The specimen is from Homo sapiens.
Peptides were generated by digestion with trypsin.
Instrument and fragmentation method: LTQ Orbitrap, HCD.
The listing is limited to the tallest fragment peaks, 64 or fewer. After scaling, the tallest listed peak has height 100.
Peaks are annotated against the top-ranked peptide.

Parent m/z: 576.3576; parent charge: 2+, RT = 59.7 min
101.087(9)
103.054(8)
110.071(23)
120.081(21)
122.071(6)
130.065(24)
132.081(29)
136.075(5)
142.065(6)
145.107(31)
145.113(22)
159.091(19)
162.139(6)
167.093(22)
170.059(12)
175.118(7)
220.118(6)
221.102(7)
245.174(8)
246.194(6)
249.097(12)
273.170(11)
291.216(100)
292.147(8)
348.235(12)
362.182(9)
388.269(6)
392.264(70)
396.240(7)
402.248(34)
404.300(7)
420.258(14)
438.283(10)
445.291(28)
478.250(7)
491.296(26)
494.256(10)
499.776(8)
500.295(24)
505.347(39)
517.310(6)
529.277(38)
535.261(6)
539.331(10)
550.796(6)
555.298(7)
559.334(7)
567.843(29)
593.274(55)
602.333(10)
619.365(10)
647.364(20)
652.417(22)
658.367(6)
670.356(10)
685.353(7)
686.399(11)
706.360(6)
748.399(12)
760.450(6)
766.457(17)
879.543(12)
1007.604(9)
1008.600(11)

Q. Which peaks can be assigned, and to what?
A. {"291.22": "y1", "392.26": "y2", "505.35": "y3", "652.42": "y4", "766.46": "y5", "879.54": "y6", "273.17": "b1", "500.30": "b3", "647.36": "b4", "760.45": "b5", "245.17": "a1", "619.37": "a4", "567.84": "p-NH3++", "120.08": "Imm-F"}

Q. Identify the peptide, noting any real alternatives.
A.
1) (itraq4)-QLNFLTK(itraq4), 0.99

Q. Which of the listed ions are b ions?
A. b1, b3, b4 and b5.

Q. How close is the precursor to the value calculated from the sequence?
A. The computed m/z is 576.3550; the error is therefore +4.6 ppm.

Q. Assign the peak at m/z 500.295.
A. The m/z 500.295 peak is b3, meaning the first 3 residues (QLN), charge 1+.

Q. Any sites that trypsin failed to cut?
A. None.